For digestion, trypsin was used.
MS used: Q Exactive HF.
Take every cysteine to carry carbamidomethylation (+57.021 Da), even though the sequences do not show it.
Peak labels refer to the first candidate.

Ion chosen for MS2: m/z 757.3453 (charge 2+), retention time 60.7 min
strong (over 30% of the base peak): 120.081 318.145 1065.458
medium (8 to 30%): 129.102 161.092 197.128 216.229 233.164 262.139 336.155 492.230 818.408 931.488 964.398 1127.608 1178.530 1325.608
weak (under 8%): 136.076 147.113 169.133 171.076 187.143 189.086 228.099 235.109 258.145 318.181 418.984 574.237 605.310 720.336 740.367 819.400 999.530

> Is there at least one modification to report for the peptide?
Modifications to report: none.

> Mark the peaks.
Imm-F at 120.081 | y1-18 at 129.102 | y1 at 147.113 | a2 at 161.092 | b2-18 at 171.076 | b2 at 189.086 | int SF at 235.109 | y2 at 262.139 | b3-18 at 318.145 | b3 at 336.155 | y4 at 492.230 | y5 at 605.310 | y6 at 720.336 | y8 at 964.398 | y9 at 1065.458 | y10 at 1178.530 | y11 at 1325.608

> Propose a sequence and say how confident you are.
TSFITDEDLTEDK
ID confidence: very high

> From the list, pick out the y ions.
y1, y2, y4, y5, y6, y8, y9, y10 and y11.

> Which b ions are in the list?
b2 and b3.